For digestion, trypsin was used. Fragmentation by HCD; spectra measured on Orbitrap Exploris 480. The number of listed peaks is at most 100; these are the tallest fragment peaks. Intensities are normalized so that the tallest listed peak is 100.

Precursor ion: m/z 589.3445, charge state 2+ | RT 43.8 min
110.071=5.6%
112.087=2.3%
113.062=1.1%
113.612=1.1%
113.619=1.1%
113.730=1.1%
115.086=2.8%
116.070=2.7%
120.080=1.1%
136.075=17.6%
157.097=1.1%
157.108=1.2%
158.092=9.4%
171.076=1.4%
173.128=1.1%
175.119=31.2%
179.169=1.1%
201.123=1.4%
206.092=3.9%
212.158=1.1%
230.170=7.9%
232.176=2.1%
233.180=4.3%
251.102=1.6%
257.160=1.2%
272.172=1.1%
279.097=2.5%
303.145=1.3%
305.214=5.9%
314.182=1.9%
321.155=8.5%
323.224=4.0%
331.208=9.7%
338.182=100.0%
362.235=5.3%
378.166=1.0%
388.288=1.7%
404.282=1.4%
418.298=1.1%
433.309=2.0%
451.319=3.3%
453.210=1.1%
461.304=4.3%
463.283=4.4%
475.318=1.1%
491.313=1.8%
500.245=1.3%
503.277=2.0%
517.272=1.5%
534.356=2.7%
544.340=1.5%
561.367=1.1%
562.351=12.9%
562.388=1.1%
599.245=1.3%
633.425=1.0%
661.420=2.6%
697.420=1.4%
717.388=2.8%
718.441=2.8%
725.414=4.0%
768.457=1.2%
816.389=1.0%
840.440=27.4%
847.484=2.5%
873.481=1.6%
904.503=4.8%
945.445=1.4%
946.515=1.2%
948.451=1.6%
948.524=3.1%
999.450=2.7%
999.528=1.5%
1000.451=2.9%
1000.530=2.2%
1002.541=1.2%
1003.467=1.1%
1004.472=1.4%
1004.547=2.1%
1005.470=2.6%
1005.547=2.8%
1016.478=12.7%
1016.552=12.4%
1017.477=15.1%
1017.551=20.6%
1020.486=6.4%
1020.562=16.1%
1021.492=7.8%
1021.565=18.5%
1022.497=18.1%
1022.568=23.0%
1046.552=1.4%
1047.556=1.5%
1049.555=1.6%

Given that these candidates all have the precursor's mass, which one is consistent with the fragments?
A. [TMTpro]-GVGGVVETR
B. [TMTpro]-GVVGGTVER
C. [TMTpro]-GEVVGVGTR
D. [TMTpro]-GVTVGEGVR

It's D: [TMTpro]-GVTVGEGVR.

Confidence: 99%
Fragment matches:
112.087 imm R-NH3
157.108 y1-H2O
158.092 y1-NH3
175.119 y1
257.160 y2-NH3
305.214 tag ion
314.182 y3-NH3
331.208 y3
362.235 b1
433.309 a2
461.304 b2
500.245 y5-NH3
517.272 y5
534.356 a3
544.340 b3-H2O
562.351 b3
633.425 a4
661.420 b4
717.388 y7
718.441 b5
847.484 b6
904.503 b7